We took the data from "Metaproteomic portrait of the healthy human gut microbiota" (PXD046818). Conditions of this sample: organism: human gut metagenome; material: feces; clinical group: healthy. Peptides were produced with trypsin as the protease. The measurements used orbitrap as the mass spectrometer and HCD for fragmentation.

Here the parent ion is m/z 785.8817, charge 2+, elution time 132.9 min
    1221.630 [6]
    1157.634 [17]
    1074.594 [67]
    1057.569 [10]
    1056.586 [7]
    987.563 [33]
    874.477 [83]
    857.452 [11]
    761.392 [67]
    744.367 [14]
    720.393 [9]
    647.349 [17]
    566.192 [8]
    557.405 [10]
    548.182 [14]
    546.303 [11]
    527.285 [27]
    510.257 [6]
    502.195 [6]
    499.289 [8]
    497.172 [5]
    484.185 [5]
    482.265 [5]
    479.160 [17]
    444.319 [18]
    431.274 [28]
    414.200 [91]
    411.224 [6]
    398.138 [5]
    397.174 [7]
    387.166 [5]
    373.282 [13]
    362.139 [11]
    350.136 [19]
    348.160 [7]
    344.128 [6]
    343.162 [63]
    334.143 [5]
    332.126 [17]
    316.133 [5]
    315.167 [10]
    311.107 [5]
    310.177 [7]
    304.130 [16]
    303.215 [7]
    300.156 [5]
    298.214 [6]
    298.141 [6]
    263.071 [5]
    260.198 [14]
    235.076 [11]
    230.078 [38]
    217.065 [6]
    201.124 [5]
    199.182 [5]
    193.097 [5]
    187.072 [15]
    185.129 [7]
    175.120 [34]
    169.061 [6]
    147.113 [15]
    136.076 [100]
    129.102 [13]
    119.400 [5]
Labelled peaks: 175.120 = y1 +R, 303.215 = y2 +K, 431.274 = y3 +Q, 546.303 = y4 +D, 647.349 = y5 +T, 761.392 = y6 +N, 874.477 = y7 +L, 987.563 = y8 +L, 1074.594 = y9 +S, 1221.630 = y10 +M[Oxidation], 187.072 = b2 +EG, 350.136 = b3 +Y, 497.172 = b4 +M[Oxidation], 744.367 = y6-NH3, 857.452 = y7-NH3, 1056.586 = y9-H2O, 1057.569 = y9-NH3, 1157.634 = y10-CH4SO, 169.061 = b2-H2O, 332.126 = b3-H2O, 479.160 = b4-H2O, 566.192 = b5-H2O, 201.124 = internal-SL, 217.065 = internal-M[Oxidation]S-H2O, 235.076 = internal-M[Oxidation]S, 311.107 = internal-YM[Oxidation], 348.160 = internal-M[Oxidation]SL, 398.138 = internal-YM[Oxidation]S, 136.076 = imm Y
What it could be: {"EGYM[Oxidation]SLLNTDQKR": "very high"}
Modified residues: oxidation on M4 | Formula: C65H107N19O24S | Calculated mass: 1569.7457 Da | Matched intensity: 57% | Cleavages seen: 11 of 12 | Observed mass: 1569.749 Da | Residues whose order the peaks leave open: E1-G2